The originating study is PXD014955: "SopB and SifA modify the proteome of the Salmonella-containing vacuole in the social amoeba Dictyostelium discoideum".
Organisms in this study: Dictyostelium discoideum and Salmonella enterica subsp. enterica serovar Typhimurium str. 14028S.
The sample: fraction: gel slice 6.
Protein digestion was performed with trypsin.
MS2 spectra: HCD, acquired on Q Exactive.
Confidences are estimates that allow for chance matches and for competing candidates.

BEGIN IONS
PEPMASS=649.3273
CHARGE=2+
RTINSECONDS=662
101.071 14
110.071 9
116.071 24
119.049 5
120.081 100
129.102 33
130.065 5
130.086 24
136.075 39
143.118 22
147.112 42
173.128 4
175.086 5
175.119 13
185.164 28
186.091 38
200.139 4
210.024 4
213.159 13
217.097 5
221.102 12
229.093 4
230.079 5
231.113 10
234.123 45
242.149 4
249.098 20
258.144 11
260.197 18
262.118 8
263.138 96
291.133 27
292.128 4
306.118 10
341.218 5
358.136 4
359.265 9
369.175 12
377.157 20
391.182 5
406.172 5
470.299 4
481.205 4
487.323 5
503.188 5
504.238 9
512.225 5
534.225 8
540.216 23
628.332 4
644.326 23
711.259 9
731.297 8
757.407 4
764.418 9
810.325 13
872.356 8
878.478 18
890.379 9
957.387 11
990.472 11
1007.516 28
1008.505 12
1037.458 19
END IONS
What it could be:
1) FE(+14.02)ENNYQVIK, probability 0.90
Modifications: methylation on E2
Matched intensity: 52%
Bond coverage: 7 of 9
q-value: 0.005
Taxon: Dictyostelium discoideum
Stretches of unproven order: F1-E2, N5-Y6
Annotated peaks: imm(F) 120.081, a2 263.138, y1 147.112, imm(Y) 136.075, y1-18 129.102, y8 1007.516, internal VI-28 185.164, b2 291.133, y1-17 130.086, y7 878.478, y2 260.197, imm(Q) 101.071, internal VI 213.159, y3 359.265, b4 534.225, internal QVI 341.218, y4 487.323, internal NYQ 406.172, internal YQ 292.128, internal NN 229.093, y4-17 470.299, internal ENN 358.136